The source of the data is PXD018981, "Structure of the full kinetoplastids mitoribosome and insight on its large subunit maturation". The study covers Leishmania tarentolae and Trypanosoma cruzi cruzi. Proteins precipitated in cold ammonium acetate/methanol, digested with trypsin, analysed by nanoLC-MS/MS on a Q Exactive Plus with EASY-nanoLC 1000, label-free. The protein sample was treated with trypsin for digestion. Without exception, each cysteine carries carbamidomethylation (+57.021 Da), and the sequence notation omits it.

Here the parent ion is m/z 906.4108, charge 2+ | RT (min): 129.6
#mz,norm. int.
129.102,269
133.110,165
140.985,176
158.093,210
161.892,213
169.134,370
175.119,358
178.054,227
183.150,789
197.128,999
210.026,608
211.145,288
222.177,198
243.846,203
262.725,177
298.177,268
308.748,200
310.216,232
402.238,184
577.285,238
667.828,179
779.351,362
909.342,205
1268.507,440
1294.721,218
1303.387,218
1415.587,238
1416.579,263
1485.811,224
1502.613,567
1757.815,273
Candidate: VPISFDDCVAMICER
ID confidence: confident
Modified residues: only the fixed ones; Monoisotopic mass: 1810.8052 Da; Mass error: +1.0 ppm; Matched intensity: 59%; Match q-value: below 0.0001; Taxon: Leishmania tarentolae; Measured neutral mass: 1810.807 Da; Residues whose order the peaks leave open: V1-P2, D6-V9, A10-M11, I12-E14
Interpreted peaks:
mz,ion
197.128,b2
183.150,int. PI-CO
1502.613,y12
1268.507,y10
169.134,a2
779.351,y6
175.119,y1
211.145,int. PI
298.177,int. PIS
1416.579,y11 isotope
577.285,y4
1415.587,y11
310.216,b3
158.093,y1-NH3